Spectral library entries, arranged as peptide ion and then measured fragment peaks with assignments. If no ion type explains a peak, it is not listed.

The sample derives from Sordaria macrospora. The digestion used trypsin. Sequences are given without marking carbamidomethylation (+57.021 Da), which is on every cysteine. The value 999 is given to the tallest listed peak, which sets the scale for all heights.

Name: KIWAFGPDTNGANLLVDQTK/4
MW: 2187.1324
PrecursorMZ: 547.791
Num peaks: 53
159.091 84 W immonium
185.165 52 int. LV-CO
200.140 55 int. NL-CO
213.087 56 int. PD
213.159 24 int. LV
228.135 37 int. NL
230.151 18 y2-H2O
237.124 11 y4-H2O++
242.187 40 b2
243.109 39 int. NGA
244.092 47 int. DQ
248.160 130 y2
258.124 34 int. WA
270.109 60 int. GPD
273.119 22 int. TNG
314.133 23 int. PDT
327.128 11 int. DQT-H2O
343.162 38 int. VDQ
345.141 27 int. DQT
358.208 62 y3-H2O
359.191 96 y3-NH3
371.158 15 int. GPDT
371.207 22 int. IWA
376.220 86 y3
400.269 11 a3
405.192 61 int. WAF
417.176 18 int. FGPD
428.175 11 int. PDTN
428.263 53 b3
444.209 31 int. VDQT
462.213 53 int. WAFG
471.309 21 a4
473.233 19 y4-H2O
474.218 22 y4-NH3
485.197 23 int. PDTNG
491.246 382 y4
499.302 210 b4
572.299 56 y5-H2O
590.314 999 y5
618.377 50 a5
646.374 196 b5
675.399 16 a6
685.386 19 b6-H2O
703.399 662 b6
743.382 12 b14++
816.482 84 y7
915.463 68 b8
930.520 82 y8
1016.522 19 b9
1058.576 27 y10
1187.587 25 b11
1258.616 38 b12
1372.637 57 b13
Est. probability: 99%

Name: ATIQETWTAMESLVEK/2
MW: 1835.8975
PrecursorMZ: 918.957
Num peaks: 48
129.102 86 y1-H2O
130.087 63 y1-NH3
145.097 52 a2
147.113 98 y1
155.081 46 b2-H2O
159.091 85 W immonium
173.092 134 b2
187.144 64 int. TI-CO
197.128 46 int. TI-H2O
215.139 43 int. TI
230.113 103 int. QE-CO
240.097 44 int. QE-H2O
242.150 437 int. IQ
258.108 213 int. QE
258.144 113 y2-H2O
268.166 410 b3-H2O
276.155 170 y2
286.176 36 b3
288.132 44 int. TW
325.186 40 int. TIQ-H2O
341.143 93 int. QET-H2O
343.195 89 int. TIQ
359.157 103 int. QET
371.195 92 int. IQE
375.223 180 y3
396.224 57 b4-H2O
414.235 90 b4
472.241 46 int. TIQE
488.310 119 y4
525.269 70 b5-H2O
543.276 120 b5
575.337 301 y5
626.314 75 b6-H2O
644.322 57 b6
704.383 253 y6
767.369 147 y13-H2O++
812.394 93 b7-H2O
835.423 382 y7
906.459 592 y8
989.491 56 y9-H2O
1007.512 999 y9
1193.592 838 y10
1276.618 89 y11-H2O
1294.632 819 y11
1405.659 171 y12-H2O
1423.676 636 y12
1534.707 177 y13-NH3
1551.733 241 y13
Est. probability: 99%